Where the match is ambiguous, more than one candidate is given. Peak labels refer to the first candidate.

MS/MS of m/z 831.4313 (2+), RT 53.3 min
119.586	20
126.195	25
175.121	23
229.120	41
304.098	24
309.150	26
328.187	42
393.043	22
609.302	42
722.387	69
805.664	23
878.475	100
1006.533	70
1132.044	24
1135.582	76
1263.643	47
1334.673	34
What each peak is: 175.121 is y1+, 229.120 is b2+, 328.187 is b3+, 609.302 is y5+, 722.387 is y6+, 878.475 is y8+, 1006.533 is y9+, 1135.582 is y10+, 1263.643 is y11+, 1334.673 is y12+
Peptide: IDVAQEQGVITAFDR
How sure: 99%
PTMs: none; Mass error: +3.6 ppm; Cleavages seen: 9 of 14; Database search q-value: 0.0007; Observed mass: 1660.848 Da; Cleavage: one end was not made by the enzyme

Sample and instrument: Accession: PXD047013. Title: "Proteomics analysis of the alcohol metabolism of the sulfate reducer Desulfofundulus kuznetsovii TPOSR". Sample: Desulfofundulus sp. TPOSR. Experimental condition: strain: TPOSR (DSM 110707); genome: GCF_011393055.1; material: cells; treatment: lactate (20 mM) as electron donor; time: mid-exponential phase. Enzyme: trypsin. Tandem mass spectra were obtained on Orbitrap Exploris 480 by means of HCD fragmentation.